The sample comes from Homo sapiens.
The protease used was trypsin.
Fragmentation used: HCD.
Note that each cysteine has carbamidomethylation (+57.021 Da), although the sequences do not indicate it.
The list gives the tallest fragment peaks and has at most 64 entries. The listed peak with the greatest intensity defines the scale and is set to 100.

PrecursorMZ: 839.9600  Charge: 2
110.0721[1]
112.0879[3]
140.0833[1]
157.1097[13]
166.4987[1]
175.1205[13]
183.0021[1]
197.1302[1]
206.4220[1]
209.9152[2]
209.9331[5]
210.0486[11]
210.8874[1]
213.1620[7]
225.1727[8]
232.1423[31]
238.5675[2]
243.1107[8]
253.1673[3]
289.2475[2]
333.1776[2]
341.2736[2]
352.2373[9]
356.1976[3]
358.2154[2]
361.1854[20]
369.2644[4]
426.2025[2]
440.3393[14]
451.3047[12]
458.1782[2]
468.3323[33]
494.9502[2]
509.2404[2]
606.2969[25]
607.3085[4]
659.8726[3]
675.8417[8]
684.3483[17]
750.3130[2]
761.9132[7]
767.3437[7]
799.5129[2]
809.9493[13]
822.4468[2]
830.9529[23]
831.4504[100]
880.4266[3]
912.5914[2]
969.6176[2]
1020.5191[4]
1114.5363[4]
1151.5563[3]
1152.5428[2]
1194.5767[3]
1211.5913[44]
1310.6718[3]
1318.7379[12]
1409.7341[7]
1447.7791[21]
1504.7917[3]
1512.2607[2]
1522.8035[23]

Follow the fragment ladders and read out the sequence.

Precursor m/z 839.9600 at 2+ works out to 1677.905 Da neutral mass.

y ions in order from the C-terminus, measured from water plus a proton (19.018):
y1 175.1205: +156.1027 = R
y2 232.1423: +57.0218 = G
y3 361.1854: +129.0431 = E
y? 767.3437: +406.1583 = a stretch that the mass alone does not identify
y? 880.4266: +113.0829 = L/I
y? 1114.5363: +234.1097 = a mass that would fit A + Y, or F + S, or H + P
y? 1211.5913: +97.0550 = P
y? 1310.6718: +99.0805 = V
y? 1409.7341: +99.0623 = V
y? 1522.8035: +113.0694 = L/I
Final y -> MH+: 156.11 = R

From the N-terminus, the b series, with one proton (1.007) as its origin:
b? 369.2644: +368.2571 = a stretch that the mass alone does not identify
b? 468.3323: +99.0679 = V
b? 799.5129: +331.1806 = a stretch that the mass alone does not identify
b? 912.5914: +113.0785 = L/I
b? 969.6176: +57.0262 = G
b? 1318.7379: +349.1203 = a stretch that the mass alone does not identify
b? 1447.7791: +129.0412 = E
b? 1504.7917: +57.0126 = G
MH+ - H2O - last b ion: 156.11 = R

What the steps support is RLVVP<gap 234.1097>LG<gap 349.1203>EGR; they leave the rest open. Any L could be I.

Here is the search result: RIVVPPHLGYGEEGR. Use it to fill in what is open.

234.1097: PH, 234.112 by calculation
349.1203: YGE, 349.127 by calculation
Whole peptide: calculated 1677.895 Da, measured 1677.905.

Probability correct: 99%
Marked peaks: 110.0721 = imm(H), 112.0879 = imm(R-17), 157.1097 = y_1-18, 175.1205 = y_1, 197.1302 = VP internal, 213.1620 = IV internal, 232.1423 = y_2, 253.1673 = b_2-17, 341.2736 = a_3, 352.2373 = b_3-17, 361.1854 = y_3, 369.2644 = b_3, 440.3393 = a_4, 451.3047 = b_4-17, 468.3323 = b_4, 509.2404 = y_9^2, 606.2969 = y_11^2, 659.8726 = b_12^2, 750.3130 = y_7-17, 761.9132 = y_14^2, 767.3437 = y_7, 799.5129 = b_7, 830.9529 = prec-18^2, 831.4504 = prec-17^2, 880.4266 = y_8, 912.5914 = b_8, 969.6176 = b_9, 1114.5363 = y_10, 1194.5767 = y_11-17, 1211.5913 = y_11, 1310.6718 = y_12, 1318.7379 = b_12, 1409.7341 = y_13, 1447.7791 = b_13, 1504.7917 = b_14, 1522.8035 = y_14